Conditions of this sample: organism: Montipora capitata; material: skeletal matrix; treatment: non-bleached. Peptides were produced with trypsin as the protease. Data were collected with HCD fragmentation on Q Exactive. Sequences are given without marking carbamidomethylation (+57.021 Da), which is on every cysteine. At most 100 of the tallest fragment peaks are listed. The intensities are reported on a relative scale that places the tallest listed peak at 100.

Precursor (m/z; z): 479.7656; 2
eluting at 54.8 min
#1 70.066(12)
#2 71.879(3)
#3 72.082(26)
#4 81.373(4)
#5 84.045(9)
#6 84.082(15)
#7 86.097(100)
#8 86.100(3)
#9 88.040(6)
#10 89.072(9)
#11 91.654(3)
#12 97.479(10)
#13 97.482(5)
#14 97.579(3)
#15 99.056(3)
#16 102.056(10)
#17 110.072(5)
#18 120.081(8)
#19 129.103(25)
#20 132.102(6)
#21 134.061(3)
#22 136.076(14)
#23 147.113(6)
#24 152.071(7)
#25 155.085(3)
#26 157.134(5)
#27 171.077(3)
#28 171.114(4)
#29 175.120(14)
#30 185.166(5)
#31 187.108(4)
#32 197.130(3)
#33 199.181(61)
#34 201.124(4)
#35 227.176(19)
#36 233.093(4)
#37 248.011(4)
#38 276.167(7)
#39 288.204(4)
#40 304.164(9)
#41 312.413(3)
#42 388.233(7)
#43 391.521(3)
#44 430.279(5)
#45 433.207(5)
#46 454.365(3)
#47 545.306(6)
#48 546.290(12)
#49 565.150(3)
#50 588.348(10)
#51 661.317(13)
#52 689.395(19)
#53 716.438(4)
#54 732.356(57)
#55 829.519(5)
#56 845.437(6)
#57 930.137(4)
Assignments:
* 86.097 = imm. L/I
* 199.181 = a2
* 732.356 = y6
* 227.176 = b2
* 175.120 = y1
* 661.317 = y5
* 546.290 = y4
* 102.056 = imm. E
* 84.045 = imm. E-H2O
* 304.164 = y2
* 88.040 = imm. D
* 845.437 = y7
* 433.207 = y3
Suggested sequence: LIADLEER
Assignment confidence: 0.99
PTMs: none | Molecular formula: C41H71N11O15 | Monoisotopic mass: 957.5131 Da | Error: +3.7 ppm | Backbone bonds with an ion: 7 of 7 | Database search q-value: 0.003 | Neutral mass: 957.517 Da